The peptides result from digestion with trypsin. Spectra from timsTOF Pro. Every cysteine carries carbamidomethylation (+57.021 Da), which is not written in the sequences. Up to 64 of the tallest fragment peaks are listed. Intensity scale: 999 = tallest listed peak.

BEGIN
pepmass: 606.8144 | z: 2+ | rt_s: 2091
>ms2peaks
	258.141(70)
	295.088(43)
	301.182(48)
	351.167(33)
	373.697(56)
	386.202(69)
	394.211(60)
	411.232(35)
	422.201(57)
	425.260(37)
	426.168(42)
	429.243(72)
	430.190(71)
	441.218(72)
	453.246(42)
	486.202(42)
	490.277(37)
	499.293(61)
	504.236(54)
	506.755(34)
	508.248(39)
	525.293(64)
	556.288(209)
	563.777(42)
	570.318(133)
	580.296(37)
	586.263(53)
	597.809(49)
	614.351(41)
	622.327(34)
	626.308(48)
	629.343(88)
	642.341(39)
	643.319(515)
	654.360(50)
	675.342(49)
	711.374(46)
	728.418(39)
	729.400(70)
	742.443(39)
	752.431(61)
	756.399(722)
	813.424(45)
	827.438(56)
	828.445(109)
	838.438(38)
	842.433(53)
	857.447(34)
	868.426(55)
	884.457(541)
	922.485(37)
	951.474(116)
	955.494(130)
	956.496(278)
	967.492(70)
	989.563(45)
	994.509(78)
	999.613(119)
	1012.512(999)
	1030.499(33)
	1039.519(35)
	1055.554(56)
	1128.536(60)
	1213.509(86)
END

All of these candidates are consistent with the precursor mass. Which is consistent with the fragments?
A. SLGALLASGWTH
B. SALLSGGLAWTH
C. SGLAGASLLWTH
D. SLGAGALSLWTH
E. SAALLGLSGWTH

D, peptide SLGAGALSLWTH. Per candidate, the matched b and y ions number 5 for A, 0 for B, 7 for C, 11 for D and 0 for E.

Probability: 0.95
Marked peaks: 556.288 (y4), 643.319 (y5), 756.399 (y6), 827.438 (y7), 884.457 (y8), 955.494 (y9), 1012.512 (y10), 506.755 (y10++), 258.141 (b3), 386.202 (b5), 570.318 (b7), 994.509 (y10-H2O), 752.431 (b9-H2O), 597.809 (p-H2O++)